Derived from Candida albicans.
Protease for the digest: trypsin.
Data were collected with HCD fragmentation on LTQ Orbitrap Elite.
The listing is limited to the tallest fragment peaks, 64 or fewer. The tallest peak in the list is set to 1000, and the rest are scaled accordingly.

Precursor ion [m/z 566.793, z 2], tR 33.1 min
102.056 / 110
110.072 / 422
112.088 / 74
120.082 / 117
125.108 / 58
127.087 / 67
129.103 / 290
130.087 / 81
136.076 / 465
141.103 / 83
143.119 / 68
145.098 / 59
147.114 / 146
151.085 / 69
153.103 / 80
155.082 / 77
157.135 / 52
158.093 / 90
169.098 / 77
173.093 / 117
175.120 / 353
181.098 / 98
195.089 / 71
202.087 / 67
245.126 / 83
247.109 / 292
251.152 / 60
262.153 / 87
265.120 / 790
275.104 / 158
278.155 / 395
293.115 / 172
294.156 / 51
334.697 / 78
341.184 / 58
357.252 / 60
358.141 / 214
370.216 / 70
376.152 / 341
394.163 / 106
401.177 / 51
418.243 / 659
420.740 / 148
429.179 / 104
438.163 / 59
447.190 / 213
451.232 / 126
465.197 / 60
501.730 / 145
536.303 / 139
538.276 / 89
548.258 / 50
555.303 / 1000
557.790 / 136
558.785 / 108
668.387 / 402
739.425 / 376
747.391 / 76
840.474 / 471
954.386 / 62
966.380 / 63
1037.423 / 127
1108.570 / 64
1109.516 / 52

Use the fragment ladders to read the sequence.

The precursor m/z of 566.793 at charge 2+ translates to a neutral mass of 1131.571 Da.

y ladder, starting at 19.018 for water plus a proton, read from the C-terminus:
y1 175.120: +156.102 = R
y2 262.153: +87.033 = S
y 418.243: +156.090 = a gap, perhaps R, or G + V
y 555.303: +137.060 = H
y 668.387: +113.084 = L/I
y 739.425: +71.038 = A
y 840.474: +101.049 = T
From: last y ion; to: whole peptide (MH+); difference: 292.10 = a gap, perhaps E + Y

The b ions, taken from the N-terminus, build up from a proton (1.007):
b2 293.115: +292.108 = a gap, perhaps E + Y
b3 394.163: +101.048 = T
b4 465.197: +71.034 = A

These singly charged ions give only part of the sequence: (292.108 Da)TALH(156.090 Da)SR. Leu and Ile weigh the same, so both are written L.

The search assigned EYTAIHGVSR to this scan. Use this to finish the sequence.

The gap of 292.108 is EY, calculated 292.106.
The gap of 156.090 is GV, calculated 156.090.
The whole peptide comes to 1131.567 Da, against 1131.571 measured.

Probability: 99%
Assignments:
a1	102.056
immonium H	110.072
immonium R-NH3	112.088
immonium Y	136.076
int(TA-CO)	145.098
int(TA-H2O)	155.082
y1-NH3	158.093
int(TA)	173.093
y1	175.120
int(HG)	195.089
y2-NH3	245.126
int(IH)	251.152
y2	262.153
a2	265.120
b2-H2O	275.104
y5²⁺	278.155
b2	293.115
int(HGV)	294.156
y6²⁺	334.697
y7²⁺	370.216
b3-H2O	376.152
b3	394.163
y4	418.243
y8²⁺	420.740
b4-H2O	447.190
b4	465.197
y5-NH3	538.276
y5	555.303
p-H2O²⁺	557.790
y6	668.387
y7	739.425
y8	840.474